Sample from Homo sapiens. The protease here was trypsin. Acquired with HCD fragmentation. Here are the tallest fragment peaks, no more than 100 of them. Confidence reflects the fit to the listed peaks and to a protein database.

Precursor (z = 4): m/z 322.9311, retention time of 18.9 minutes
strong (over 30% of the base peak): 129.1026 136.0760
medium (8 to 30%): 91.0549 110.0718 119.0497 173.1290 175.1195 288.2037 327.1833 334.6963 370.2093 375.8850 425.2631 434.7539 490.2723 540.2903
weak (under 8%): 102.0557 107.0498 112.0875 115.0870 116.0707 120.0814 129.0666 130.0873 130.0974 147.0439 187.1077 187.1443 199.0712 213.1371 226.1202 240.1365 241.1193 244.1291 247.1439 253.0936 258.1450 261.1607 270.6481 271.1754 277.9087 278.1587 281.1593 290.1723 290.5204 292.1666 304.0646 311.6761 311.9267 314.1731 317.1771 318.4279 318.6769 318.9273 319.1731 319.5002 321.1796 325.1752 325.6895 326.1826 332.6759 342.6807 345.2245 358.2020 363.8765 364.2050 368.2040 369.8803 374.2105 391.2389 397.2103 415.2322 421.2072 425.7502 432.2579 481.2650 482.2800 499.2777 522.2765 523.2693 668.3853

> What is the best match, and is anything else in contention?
{"YKESLKDHLR": "confident, 99%"}

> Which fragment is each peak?
* 102.0557 = imm(E)
* 110.0718 = imm(H)
* 112.0875 = imm(R-NH3)
* 136.0760 = imm(Y)
* 175.1195 = y1
* 213.1371 = y3++
* 240.1365 = internal KE-H2O
* 244.1291 = internal KD
* 253.0936 = internal DH
* 258.1450 = internal KE
* 261.1607 = y6+++
* 270.6481 = y4++
* 271.1754 = y2-NH3
* 288.2037 = y2
* 290.1723 = y7+++
* 292.1666 = b2
* 318.4279 = prec-H2O++++
* 318.6769 = prec-NH3++++
* 318.9273 = prec-NH3++++ M+1
* 325.6895 = y5-H2O++
* 326.1826 = y5-NH3++
* 334.6963 = y5++
* 375.8850 = y9+++
* 391.2389 = y6++
* 421.2072 = b3
* 425.2631 = y3
* 425.7502 = y7-H2O++
* 434.7539 = y7++
* 490.2723 = y8-H2O++
* 499.2777 = y8++
* 522.2765 = y4-H2O
* 523.2693 = y4-NH3
* 540.2903 = y4
* 668.3853 = y5